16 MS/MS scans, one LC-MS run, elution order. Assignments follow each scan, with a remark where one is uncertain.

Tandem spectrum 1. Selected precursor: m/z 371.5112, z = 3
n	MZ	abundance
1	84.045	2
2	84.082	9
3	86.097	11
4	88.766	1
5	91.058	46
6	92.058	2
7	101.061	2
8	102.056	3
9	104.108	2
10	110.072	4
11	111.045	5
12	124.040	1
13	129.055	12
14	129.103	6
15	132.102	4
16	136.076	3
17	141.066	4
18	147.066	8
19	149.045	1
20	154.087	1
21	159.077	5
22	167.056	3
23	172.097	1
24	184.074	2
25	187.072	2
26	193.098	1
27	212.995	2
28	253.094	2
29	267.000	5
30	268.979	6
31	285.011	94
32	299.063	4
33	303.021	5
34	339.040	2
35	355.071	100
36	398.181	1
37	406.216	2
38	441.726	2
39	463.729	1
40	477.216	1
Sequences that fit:
- GEDHGHKGYL: strong
Mods: none
Precursor mass error: +6.4 ppm
Explained intensity: 12%
Labelled peaks:
  132.102 y(1)
  406.216 y(7)++
  463.729 y(8)++
  187.072 b(2)
  159.077 a(2)
  84.045 imm. E-H2O
  84.082 imm. K-NH3
  86.097 imm. L/I
  102.056 imm. E
  110.072 imm. H
  136.076 imm. Y

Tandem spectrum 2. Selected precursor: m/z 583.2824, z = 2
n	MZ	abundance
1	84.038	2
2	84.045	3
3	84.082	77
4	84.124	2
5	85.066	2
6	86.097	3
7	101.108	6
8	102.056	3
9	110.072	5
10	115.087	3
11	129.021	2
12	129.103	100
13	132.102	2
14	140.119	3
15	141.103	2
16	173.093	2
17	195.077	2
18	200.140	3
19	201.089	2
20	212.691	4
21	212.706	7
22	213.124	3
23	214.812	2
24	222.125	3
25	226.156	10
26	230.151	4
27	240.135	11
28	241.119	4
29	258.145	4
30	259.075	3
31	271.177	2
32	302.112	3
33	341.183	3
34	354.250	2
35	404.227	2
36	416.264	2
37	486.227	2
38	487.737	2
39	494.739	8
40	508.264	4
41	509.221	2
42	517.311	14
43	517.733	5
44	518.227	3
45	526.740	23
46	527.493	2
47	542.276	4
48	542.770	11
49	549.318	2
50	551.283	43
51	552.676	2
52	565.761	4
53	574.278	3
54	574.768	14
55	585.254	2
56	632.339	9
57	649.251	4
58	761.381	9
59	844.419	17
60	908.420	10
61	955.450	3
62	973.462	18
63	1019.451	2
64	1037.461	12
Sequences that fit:
- KEM(ox)EDTQRL: very strong
Mods: oxidation on M3
Precursor mass error: +4.9 ppm
Explained intensity: 55%
Labelled peaks:
  132.102 y(1)
  416.264 y(3)
  517.311 y(4)
  632.339 y(5)
  761.381 y(6)
  908.420 y(7)
  1037.461 y(8)
  258.145 b(2)
  649.251 b(5)
  517.733 b(8)++
  271.177 y(2)-NH3
  844.419 y(7)-CH4SO
  973.462 y(8)-CH4SO
  1019.451 y(8)-H2O
  240.135 b(2)-H2O
  241.119 b(2)-NH3
  341.183 b(3)-CH4SO
  585.254 b(5)-CH4SO
  509.221 b(8)-NH3++
  101.108 a(1)
  230.151 a(2)
  551.283 parent-CH4SO++
  574.278 parent-H2O++
  574.768 parent-NH3++
  84.045 imm. E-H2O
  84.082 imm. K-NH3
  86.097 imm. L/I
  102.056 imm. E

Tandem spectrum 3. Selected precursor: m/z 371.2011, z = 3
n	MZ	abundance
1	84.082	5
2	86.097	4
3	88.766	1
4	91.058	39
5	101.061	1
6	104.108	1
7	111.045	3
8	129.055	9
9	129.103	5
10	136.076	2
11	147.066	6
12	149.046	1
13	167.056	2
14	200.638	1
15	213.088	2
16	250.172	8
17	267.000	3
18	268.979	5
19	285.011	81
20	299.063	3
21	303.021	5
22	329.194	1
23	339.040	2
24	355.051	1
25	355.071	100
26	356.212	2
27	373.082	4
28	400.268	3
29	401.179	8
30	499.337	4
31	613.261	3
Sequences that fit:
- REDPDPRKV: strong
Mods: none
Precursor mass error: +3.0 ppm
Explained intensity: 9%
Labelled peaks:
  499.337 y(4)
  250.172 y(4)++
  356.212 y(6)++
  401.179 b(3)
  613.261 b(5)
  84.082 imm. K-NH3

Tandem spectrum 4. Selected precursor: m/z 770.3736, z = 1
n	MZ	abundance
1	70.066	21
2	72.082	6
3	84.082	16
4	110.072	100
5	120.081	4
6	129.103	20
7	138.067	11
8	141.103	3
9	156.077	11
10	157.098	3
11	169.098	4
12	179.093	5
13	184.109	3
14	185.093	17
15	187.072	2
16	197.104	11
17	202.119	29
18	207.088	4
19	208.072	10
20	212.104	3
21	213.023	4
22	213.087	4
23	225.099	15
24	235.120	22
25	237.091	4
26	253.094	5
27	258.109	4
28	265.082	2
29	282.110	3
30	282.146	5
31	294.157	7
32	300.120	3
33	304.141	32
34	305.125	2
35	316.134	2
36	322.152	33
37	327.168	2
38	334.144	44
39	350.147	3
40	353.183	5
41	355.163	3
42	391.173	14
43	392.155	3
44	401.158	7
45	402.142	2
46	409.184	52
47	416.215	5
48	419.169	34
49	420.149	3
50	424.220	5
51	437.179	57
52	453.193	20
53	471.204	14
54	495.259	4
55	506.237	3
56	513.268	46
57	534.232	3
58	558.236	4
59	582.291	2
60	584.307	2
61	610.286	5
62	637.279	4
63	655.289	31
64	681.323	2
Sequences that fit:
- GEAPPSAAA: strong
Mods: none
Precursor mass error: +7.4 ppm
Explained intensity: 12%
Labelled peaks:
  416.215 y(5)
  513.268 y(6)
  584.307 y(7)
  187.072 b(2)
  258.109 b(3)
  355.163 b(4)
  610.286 b(7)
  681.323 b(8)
  495.259 y(6)-H2O
  327.168 a(4)
  582.291 a(7)
  70.066 imm. P

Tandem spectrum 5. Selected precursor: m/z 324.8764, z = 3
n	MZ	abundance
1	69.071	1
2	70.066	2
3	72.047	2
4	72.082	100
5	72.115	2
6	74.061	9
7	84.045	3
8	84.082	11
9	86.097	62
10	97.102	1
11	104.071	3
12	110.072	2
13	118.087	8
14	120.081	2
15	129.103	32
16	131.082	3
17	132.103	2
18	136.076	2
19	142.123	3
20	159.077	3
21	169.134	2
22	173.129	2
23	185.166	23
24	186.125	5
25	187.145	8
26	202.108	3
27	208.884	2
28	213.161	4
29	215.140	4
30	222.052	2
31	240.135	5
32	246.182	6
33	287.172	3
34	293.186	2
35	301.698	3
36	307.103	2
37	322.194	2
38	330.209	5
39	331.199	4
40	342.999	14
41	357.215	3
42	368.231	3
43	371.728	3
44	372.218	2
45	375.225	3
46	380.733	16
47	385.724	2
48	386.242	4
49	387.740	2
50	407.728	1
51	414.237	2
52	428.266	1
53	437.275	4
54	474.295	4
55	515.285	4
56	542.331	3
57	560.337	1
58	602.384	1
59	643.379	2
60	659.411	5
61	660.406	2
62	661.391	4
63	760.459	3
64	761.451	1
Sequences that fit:
- VLTGKVEKV: very strong
Mods: none
Precursor mass error: +6.0 ppm
Explained intensity: 73%
Labelled peaks:
  118.087 y(1)
  246.182 y(2)
  375.225 y(3)
  474.295 y(4)
  602.384 y(5)
  301.698 y(5)++
  659.411 y(6)
  330.209 y(6)++
  760.459 y(7)
  380.733 y(7)++
  437.275 y(8)++
  213.161 b(2)
  428.266 b(8)++
  357.215 y(3)-H2O
  293.186 y(5)-NH3++
  371.728 y(7)-H2O++
  372.218 y(7)-NH3++
  185.166 a(2)
  131.082 internal-TG-CO
  159.077 internal-TG
  186.125 internal-GK
  187.145 internal-LT-CO
  215.140 internal-LT
  287.172 internal-TGK
  386.242 internal-TGKV
  414.237 internal-GKVE
  72.082 imm. V
  74.061 imm. T
  84.045 imm. E-H2O
  84.082 imm. K-NH3
  86.097 imm. L/I

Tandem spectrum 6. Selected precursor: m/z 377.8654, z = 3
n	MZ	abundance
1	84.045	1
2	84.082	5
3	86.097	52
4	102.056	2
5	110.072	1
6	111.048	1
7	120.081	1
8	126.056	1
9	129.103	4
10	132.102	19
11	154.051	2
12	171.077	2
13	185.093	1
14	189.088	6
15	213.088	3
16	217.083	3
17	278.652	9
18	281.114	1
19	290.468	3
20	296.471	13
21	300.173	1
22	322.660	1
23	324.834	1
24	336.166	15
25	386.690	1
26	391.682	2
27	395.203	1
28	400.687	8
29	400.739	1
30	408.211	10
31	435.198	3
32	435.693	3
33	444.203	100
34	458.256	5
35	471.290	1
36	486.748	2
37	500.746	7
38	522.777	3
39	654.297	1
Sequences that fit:
- SEDRRQDLL: very strong
Mods: none
Precursor mass error: +5.6 ppm
Explained intensity: 69%
Labelled peaks:
  132.102 y(1)
  400.739 y(6)++
  458.256 y(7)++
  522.777 y(8)++
  217.083 b(2)
  322.660 b(5)++
  386.690 b(6)++
  444.203 b(7)++
  500.746 b(8)++
  435.198 b(7)-H2O++
  435.693 b(7)-NH3++
  189.088 a(2)
  84.045 imm. E-H2O
  86.097 imm. L/I
  102.056 imm. E

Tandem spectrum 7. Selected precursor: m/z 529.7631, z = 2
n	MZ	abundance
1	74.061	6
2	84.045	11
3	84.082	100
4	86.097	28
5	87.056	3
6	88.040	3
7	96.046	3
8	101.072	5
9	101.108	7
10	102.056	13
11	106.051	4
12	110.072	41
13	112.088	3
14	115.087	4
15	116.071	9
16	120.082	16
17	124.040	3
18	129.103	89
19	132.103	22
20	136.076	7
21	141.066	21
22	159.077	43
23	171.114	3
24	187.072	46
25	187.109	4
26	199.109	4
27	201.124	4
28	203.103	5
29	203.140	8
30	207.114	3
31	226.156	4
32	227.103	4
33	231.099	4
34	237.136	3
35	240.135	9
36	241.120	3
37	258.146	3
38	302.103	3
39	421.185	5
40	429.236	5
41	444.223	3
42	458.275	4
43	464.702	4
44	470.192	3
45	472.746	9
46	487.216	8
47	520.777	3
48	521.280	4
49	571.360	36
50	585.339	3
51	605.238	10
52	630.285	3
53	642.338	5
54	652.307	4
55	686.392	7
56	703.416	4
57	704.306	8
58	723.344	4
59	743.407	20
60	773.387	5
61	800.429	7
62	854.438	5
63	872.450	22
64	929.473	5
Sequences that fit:
- GEEGTRPEAL: very strong
Mods: none
Precursor mass error: +7.2 ppm
Explained intensity: 33%
Labelled peaks:
  132.103 y(1)
  203.140 y(2)
  429.236 y(4)
  585.339 y(5)
  686.392 y(6)
  743.407 y(7)
  872.450 y(8)
  187.072 b(2)
  630.285 b(6)
  854.438 y(8)-H2O
  159.077 a(2)
  444.223 internal-EGTR
  74.061 imm. T
  84.045 imm. E-H2O
  86.097 imm. L/I
  102.056 imm. E
  112.088 imm. R-NH3
Looks chimeric with: KENDPSVRL [z=2] - b(2) 258.146, b(4) 487.216, y(5) 571.360, y(7) 800.429, y(8) 929.473

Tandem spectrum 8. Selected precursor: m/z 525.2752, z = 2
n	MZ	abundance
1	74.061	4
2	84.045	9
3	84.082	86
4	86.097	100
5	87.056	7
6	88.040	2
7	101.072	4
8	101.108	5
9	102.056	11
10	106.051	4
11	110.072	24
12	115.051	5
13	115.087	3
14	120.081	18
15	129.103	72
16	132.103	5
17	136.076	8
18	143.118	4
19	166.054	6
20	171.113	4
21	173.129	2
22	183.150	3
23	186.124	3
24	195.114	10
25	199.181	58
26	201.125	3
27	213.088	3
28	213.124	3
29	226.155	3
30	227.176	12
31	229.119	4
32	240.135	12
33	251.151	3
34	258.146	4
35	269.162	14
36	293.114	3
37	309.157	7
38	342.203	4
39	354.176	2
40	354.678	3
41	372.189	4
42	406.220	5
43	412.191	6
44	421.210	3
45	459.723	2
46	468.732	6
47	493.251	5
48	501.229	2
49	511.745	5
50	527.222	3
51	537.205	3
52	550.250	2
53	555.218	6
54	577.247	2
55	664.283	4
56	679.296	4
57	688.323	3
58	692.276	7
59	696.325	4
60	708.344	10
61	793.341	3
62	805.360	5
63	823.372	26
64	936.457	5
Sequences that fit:
- LLDSQSHHL: very strong
Mods: none
Precursor mass error: +5.4 ppm
Explained intensity: 48%
Labelled peaks:
  132.103 y(1)
  269.162 y(2)
  406.220 y(3)
  493.251 y(4)
  708.344 y(6)
  354.678 y(6)++
  823.372 y(7)
  412.191 y(7)++
  936.457 y(8)
  468.732 y(8)++
  227.176 b(2)
  342.203 b(3)
  459.723 b(8)++
  251.151 y(2)-H2O
  805.360 y(7)-H2O
  199.181 a(2)
  201.125 internal-LD-CO
  229.119 internal-LD
  84.045 imm. Q-NH3
  86.097 imm. L/I
  88.040 imm. D
  101.072 imm. Q
  110.072 imm. H

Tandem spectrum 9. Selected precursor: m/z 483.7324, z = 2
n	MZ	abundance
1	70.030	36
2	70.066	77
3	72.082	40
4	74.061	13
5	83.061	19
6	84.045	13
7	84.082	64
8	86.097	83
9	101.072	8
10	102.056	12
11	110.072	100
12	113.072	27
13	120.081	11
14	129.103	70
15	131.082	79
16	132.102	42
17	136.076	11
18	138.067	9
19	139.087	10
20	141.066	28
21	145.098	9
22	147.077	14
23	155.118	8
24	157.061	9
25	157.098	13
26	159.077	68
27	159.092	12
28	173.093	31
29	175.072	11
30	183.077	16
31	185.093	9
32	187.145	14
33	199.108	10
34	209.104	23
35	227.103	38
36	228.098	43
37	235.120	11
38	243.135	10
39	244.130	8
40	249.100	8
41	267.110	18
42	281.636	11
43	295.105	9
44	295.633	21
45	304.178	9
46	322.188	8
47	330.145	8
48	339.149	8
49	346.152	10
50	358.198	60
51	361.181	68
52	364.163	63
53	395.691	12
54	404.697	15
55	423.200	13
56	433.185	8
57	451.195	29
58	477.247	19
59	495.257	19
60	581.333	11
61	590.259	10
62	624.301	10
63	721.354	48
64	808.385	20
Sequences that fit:
- ASSPEHPEL: very strong
Mods: none
Precursor mass error: +5.0 ppm
Explained intensity: 66%
Labelled peaks:
  132.102 y(1)
  358.198 y(3)
  495.257 y(4)
  624.301 y(5)
  721.354 y(6)
  361.181 y(6)++
  808.385 y(7)
  404.697 y(7)++
  159.077 b(2)
  243.135 y(2)-H2O
  477.247 y(4)-H2O
  395.691 y(7)-H2O++
  141.066 b(2)-H2O
  228.098 b(3)-H2O
  131.082 a(2)
  147.077 internal-SS-CO
  157.061 internal-SS-H2O
  157.098 internal-SP-CO
  175.072 internal-SS
  185.093 internal-SP
  199.108 internal-PE-CO
  227.103 internal-PE
  235.120 internal-HP
  249.100 internal-EH-H2O
  267.110 internal-EH
  346.152 internal-PEH-H2O
  364.163 internal-PEH
  451.195 internal-SPEH
  590.259 internal-PEHPE
  70.066 imm. P
  84.045 imm. E-H2O
  86.097 imm. L/I
  102.056 imm. E
  110.072 imm. H

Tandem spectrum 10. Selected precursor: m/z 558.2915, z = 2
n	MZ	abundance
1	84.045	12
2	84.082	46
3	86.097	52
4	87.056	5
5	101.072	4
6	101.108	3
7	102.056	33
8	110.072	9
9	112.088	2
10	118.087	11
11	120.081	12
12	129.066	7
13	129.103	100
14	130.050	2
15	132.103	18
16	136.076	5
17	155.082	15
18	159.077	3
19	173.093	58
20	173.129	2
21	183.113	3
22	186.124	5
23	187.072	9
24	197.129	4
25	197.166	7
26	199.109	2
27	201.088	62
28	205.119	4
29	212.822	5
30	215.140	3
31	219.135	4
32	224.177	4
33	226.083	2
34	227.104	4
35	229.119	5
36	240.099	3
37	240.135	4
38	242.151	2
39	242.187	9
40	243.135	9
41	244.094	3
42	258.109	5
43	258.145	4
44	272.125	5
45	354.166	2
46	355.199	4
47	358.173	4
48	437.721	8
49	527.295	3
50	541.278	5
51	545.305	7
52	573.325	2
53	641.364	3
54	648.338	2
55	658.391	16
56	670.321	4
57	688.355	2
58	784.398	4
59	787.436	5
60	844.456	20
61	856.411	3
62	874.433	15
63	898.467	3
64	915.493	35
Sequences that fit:
- AEAGELREQL: very strong
Mods: none
Precursor mass error: +5.9 ppm
Explained intensity: 53%
Labelled peaks:
  132.103 y(1)
  545.305 y(4)
  658.391 y(5)
  787.436 y(6)
  844.456 y(7)
  915.493 y(8)
  201.088 b(2)
  272.125 b(3)
  856.411 b(8)
  242.151 y(2)-H2O
  243.135 y(2)-NH3
  527.295 y(4)-H2O
  641.364 y(5)-NH3
  898.467 y(8)-NH3
  173.093 a(2)
  129.066 internal-AG
  159.077 internal-GE-CO
  187.072 internal-GE
  240.099 internal-EQ-H2O
  258.109 internal-EQ
  84.045 imm. E-H2O
  86.097 imm. L/I
  101.072 imm. Q
  102.056 imm. E
  112.088 imm. R-NH3

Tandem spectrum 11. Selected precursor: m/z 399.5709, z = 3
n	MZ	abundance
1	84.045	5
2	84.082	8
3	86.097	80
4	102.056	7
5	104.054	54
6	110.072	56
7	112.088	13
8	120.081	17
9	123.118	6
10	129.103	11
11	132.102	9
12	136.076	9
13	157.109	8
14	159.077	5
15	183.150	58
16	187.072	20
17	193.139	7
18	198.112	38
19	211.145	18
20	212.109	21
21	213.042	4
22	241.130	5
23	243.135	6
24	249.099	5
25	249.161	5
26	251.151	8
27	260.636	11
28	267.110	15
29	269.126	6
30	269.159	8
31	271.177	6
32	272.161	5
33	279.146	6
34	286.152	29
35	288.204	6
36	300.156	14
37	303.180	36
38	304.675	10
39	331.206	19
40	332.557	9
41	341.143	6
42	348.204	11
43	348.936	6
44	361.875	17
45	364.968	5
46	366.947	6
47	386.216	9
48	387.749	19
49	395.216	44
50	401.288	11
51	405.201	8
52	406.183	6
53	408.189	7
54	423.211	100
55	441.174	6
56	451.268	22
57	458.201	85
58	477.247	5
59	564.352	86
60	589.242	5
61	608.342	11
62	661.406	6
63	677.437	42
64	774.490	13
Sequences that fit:
- REHPLYLRL: very strong
Mods: none
Precursor mass error: +6.9 ppm
Explained intensity: 58%
Labelled peaks:
  132.102 y(1)
  288.204 y(2)
  401.288 y(3)
  564.352 y(4)
  677.437 y(5)
  774.490 y(6)
  387.749 y(6)++
  286.152 b(2)
  423.211 b(3)
  212.109 b(3)++
  260.636 b(4)++
  271.177 y(2)-NH3
  269.126 b(2)-NH3
  405.201 b(3)-H2O
  406.183 b(3)-NH3
  395.216 a(3)
  183.150 internal-PL-CO
  211.145 internal-PL
  249.099 internal-EH-H2O
  267.110 internal-EH
  348.204 internal-HPL
  477.247 internal-EHPL
  84.045 imm. E-H2O
  86.097 imm. L/I
  102.056 imm. E
  110.072 imm. H
  112.088 imm. R-NH3
  136.076 imm. Y

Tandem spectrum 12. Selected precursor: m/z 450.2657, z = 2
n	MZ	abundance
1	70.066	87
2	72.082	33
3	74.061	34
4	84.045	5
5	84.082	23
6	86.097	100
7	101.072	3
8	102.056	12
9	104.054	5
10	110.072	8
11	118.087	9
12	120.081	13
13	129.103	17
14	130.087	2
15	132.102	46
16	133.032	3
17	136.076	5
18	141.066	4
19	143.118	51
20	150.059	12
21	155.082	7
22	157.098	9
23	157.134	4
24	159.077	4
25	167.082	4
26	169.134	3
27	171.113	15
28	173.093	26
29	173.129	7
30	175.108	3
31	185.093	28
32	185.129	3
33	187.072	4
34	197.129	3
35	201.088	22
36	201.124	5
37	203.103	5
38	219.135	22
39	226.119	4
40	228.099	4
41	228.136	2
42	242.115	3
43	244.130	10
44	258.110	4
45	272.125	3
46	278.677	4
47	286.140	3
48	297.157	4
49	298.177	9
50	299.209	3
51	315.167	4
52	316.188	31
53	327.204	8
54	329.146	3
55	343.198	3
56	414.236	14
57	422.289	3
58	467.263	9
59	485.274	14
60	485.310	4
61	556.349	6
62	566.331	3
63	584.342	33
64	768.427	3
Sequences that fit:
- KDQIVPSL: weak
- GLDKAVPSL: very weak
Different peptides fit this precursor.
Labelled peaks, taking the likeliest candidate:
  132.102 y(1)
  219.135 y(2)
  316.188 y(3)
  244.130 b(2)
  485.274 b(4)
  584.342 b(5)
  768.427 b(7)
  201.124 y(2)-H2O
  298.177 y(3)-H2O
  226.119 b(2)-H2O
  467.263 b(4)-H2O
  566.331 b(5)-H2O
  556.349 a(5)
  157.098 internal-PS-CO
  167.082 internal-PS-H2O
  169.134 internal-VP-CO
  185.093 internal-PS
  197.129 internal-VP
  70.066 imm. P
  72.082 imm. V
  84.045 imm. Q-NH3
  84.082 imm. K-NH3
  86.097 imm. L/I
  101.072 imm. Q

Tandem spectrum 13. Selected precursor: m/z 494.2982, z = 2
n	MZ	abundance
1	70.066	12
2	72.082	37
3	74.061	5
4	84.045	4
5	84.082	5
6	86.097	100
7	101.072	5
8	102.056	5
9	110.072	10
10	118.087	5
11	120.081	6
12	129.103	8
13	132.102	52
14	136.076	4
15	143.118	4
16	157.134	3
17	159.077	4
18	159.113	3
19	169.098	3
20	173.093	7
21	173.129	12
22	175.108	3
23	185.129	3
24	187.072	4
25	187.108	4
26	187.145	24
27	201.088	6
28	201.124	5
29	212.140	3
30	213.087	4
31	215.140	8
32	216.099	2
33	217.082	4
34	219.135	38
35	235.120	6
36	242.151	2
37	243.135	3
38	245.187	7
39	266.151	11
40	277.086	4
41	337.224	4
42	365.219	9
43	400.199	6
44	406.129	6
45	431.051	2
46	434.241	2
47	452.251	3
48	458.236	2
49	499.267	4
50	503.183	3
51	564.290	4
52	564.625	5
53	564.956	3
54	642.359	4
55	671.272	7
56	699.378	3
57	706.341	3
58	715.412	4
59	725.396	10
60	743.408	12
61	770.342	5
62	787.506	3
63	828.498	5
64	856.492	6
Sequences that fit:
- AETRIATLL: very strong
Mods: none
Precursor mass error: +5.9 ppm
Explained intensity: 42%
Labelled peaks:
  132.102 y(1)
  245.187 y(2)
  787.506 y(7)
  201.088 b(2)
  458.236 b(4)
  642.359 b(6)
  743.408 b(7)
  856.492 b(8)
  725.396 b(7)-H2O
  173.093 a(2)
  715.412 a(7)
  828.498 a(8)
  74.061 imm. T
  84.045 imm. E-H2O
  86.097 imm. L/I
  102.056 imm. E
Looks chimeric with: M(ox)EEPPAVSL [z=2] - y(2) 219.135, b(2) 277.086, b(3) 406.129, b(4) 503.183, b(6) 671.272, b(7) 770.342

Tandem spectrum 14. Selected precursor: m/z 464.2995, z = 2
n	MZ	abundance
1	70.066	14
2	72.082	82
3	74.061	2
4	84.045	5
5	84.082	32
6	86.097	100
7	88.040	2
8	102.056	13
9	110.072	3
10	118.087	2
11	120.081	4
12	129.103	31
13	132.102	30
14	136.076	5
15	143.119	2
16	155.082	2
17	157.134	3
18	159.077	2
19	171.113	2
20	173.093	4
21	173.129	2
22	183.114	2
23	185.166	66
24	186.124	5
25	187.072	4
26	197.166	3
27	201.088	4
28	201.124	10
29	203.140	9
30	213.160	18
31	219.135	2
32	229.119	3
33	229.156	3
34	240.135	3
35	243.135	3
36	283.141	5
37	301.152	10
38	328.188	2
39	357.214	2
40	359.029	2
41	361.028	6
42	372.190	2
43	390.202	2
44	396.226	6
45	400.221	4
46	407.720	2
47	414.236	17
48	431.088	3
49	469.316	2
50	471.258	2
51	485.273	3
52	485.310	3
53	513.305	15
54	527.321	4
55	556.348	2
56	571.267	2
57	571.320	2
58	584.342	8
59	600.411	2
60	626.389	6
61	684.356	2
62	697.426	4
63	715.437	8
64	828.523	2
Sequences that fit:
- VLDGKIVAL: weak
- VLDLKINL: weak
Different peptides fit this precursor.
Labelled peaks, taking the likeliest candidate:
  132.102 y(1)
  203.140 y(2)
  600.411 y(6)
  715.437 y(7)
  828.523 y(8)
  213.160 b(2)
  328.188 b(3)
  513.305 b(5)
  626.389 b(6)
  697.426 y(7)-H2O
  185.166 a(2)
  485.310 a(5)
  143.119 internal-VA-CO
  171.113 internal-VA
  186.124 internal-GK
  201.124 internal-LD-CO
  229.119 internal-LD
  301.152 internal-DGK
  414.236 internal-LDGK
  72.082 imm. V
  84.082 imm. K-NH3
  86.097 imm. L/I
  88.040 imm. D

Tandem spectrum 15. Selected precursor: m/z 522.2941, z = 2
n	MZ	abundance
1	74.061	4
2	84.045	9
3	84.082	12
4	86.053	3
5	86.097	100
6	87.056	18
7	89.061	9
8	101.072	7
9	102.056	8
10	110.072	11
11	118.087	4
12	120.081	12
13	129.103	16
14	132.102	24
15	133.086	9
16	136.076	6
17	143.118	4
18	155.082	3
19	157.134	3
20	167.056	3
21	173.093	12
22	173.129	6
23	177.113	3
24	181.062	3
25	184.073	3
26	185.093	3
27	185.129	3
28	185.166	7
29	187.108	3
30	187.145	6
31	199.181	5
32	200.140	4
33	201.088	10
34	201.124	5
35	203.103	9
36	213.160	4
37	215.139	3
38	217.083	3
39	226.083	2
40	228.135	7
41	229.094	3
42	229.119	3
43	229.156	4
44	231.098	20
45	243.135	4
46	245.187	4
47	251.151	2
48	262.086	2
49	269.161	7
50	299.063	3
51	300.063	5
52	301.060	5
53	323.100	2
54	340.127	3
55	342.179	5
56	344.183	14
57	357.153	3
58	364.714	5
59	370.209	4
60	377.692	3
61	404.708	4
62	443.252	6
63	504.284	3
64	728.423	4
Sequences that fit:
- TEIVQNNLL: very strong
Mods: none
Precursor mass error: +7.4 ppm
Explained intensity: 48%
Labelled peaks:
  132.102 y(1)
  245.187 y(2)
  231.098 b(2)
  344.183 b(3)
  443.252 b(4)
  74.061 a(1)
  203.103 a(2)
  342.179 internal-VQN
  357.153 internal-QNN
  84.045 imm. E-H2O
  86.097 imm. L/I
  87.056 imm. N
  101.072 imm. Q
  102.056 imm. E

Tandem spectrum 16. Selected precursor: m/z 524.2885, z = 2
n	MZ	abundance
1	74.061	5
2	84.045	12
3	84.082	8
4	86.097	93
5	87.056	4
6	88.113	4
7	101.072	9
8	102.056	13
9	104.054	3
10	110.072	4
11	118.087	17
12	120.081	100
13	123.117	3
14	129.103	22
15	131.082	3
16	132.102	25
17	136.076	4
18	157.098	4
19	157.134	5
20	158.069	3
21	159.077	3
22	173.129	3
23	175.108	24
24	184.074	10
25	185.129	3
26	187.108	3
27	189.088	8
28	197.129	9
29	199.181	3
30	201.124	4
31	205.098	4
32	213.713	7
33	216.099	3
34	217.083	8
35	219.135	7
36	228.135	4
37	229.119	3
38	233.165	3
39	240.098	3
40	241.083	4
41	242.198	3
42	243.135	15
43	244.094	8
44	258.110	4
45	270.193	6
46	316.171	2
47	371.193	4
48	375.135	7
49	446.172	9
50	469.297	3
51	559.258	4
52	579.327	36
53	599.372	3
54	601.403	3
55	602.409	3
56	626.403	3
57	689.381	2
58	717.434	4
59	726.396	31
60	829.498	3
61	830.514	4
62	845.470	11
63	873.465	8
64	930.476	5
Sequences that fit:
- RLPPDFFGV: very strong
Mods: none
Precursor mass error: +7.2 ppm
Explained intensity: 53%
Labelled peaks:
  118.087 y(1)
  175.108 y(2)
  270.193 b(2)
  579.327 b(5)
  726.396 b(6)
  873.465 b(7)
  157.098 y(2)-H2O
  242.198 a(2)
  845.470 a(7)
  205.098 internal-FG
  86.097 imm. L/I
  120.081 imm. F

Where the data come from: Sample source (organism): Homo sapiens. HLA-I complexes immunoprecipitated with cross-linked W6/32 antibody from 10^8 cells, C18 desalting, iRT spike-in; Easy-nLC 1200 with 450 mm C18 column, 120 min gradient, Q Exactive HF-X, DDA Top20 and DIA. Recorded for this sample: strain: HAP1; material: cultured cells; extract: HLA class I immunopeptides (W6/32 immunoprecipitation). Take into account that no protease digestion was applied to these peptides. Precursors were fragmented using HCD.